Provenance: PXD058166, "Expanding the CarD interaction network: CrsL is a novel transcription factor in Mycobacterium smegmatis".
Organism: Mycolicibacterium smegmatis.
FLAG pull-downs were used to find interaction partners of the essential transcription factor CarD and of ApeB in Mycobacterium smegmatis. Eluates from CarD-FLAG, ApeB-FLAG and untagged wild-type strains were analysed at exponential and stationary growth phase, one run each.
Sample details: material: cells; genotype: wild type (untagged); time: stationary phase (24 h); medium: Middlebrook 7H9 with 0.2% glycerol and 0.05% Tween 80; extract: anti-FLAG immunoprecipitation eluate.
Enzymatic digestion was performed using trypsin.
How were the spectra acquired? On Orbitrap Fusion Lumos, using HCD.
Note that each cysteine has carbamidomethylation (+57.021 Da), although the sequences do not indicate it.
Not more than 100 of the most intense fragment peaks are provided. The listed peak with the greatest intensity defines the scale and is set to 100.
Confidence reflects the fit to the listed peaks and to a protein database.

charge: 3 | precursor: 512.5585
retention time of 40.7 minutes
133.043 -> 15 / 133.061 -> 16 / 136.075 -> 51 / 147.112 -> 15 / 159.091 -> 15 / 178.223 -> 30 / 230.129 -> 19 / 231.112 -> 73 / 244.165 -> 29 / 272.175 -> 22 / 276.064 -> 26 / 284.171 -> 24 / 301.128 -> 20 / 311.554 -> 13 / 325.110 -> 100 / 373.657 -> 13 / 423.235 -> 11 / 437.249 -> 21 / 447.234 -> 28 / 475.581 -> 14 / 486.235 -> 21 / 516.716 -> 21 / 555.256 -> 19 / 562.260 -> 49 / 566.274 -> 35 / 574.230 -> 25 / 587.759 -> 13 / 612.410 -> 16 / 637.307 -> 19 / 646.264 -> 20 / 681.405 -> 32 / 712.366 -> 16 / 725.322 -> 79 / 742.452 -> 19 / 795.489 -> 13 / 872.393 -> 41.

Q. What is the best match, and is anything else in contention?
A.
#1 QFIDCFYDYHK, confident, 99%

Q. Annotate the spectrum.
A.
- y1 +K, 147.112
- y2 +H, 284.171
- y3 +Y, 447.234
- y4 +D, 562.260
- y5 +Y, 725.322
- y6 +F, 872.393
- y7^2 +C, 516.716
- y8^2 +D, 574.230
- b4-H2O, 486.235
- b5-H2O, 646.264
- imm C(cam), 133.043
- imm Y, 136.075

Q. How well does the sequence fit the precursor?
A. -0.9 ppm, based on a calculated m/z of 512.5590.